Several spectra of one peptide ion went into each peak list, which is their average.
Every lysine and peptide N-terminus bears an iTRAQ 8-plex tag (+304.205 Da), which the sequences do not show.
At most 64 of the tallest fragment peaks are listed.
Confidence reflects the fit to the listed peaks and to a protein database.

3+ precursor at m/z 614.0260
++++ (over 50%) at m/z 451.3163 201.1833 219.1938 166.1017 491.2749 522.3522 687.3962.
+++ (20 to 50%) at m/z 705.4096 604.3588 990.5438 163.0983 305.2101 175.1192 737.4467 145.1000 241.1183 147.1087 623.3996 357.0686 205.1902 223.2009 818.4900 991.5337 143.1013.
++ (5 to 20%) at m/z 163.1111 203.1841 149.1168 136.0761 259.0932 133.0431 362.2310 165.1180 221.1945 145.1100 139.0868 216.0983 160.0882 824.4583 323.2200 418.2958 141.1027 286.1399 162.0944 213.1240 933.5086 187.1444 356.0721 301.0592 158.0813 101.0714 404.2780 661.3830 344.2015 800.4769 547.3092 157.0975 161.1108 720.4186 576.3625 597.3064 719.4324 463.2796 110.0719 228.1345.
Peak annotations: 451.3163 = y1 +K, 522.3522 = y2 +A, 623.3996 = y3 +T, 737.4467 = y4 +N, 362.2310 = b1 +G, 491.2749 = b2 +E, 604.3588 = b3 +L, 705.4096 = b4 +T, 818.4900 = b5 +L, 933.5086 = b6 +N[Deamidated], 990.5438 = b7 +G, 719.4324 = y4-H2O, 720.4186 = y4-NH3, 687.3962 = b4-H2O, 800.4769 = b5-H2O, 463.2796 = a2, 576.3625 = a3, 286.1399 = internal LN[Deamidated]G, 305.2101 = tag ion, 991.5337 = b7 isotope
Possible sequences:
1) GELTLN[Deamidated]GINTAK, 0.99
Modifications: deamidation on N6 | Calculated monoisotopic mass: 1839.0563 Da | Explained intensity: 42% | Protein match: Translocation and assembly module subunit TamB (tamB, P39321) | Location: 446-457 | Organism: Escherichia coli | Residues whose order the peaks leave open: none

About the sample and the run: Organism(s): Escherichia coli. Tandem mass spectra were obtained by HCD.